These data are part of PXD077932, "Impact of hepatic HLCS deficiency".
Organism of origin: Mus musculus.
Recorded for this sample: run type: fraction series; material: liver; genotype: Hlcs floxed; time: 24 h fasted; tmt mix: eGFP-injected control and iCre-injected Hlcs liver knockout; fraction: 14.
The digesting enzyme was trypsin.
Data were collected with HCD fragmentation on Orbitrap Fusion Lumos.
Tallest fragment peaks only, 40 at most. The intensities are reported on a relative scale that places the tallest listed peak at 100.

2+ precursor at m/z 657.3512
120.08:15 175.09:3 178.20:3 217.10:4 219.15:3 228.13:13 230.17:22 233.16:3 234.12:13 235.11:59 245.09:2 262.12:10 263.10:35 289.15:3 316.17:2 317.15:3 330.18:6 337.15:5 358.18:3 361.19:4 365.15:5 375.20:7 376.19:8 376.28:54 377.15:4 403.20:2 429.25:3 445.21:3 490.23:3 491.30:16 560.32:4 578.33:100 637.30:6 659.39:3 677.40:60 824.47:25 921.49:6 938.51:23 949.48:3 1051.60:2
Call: DFINFVSDK(tmt) - 99%
PTMs: a TMT 6/10/11-plex tag on K9
Calculated mass: 1312.6866 Da
Intensity explained: 90%
Source protein: Thioredoxin-related transmembrane protein 1 (Tmx1, Q8VBT0)
Residues: 122-130
Taxon: Mus musculus
Precursor neutral mass: 1312.688 Da
Fragment matches:
imm(F) 120.08
internal-IN 228.13
whole tag 230.17
internal-NF-CO 234.12
a2 235.11
b2-H2O 245.09
internal-NF 262.12
b2 263.10
b3-H2O 358.18
internal-NFV 361.19
internal-FIN 375.20
b3 376.19
y1 376.28
b4 490.23
y2 491.30
y3-H2O 560.32
y3 578.33
b5 637.30
y4-H2O 659.39
y4 677.40
y5 824.47
y6-NH3 921.49
y6 938.51
y7 1051.60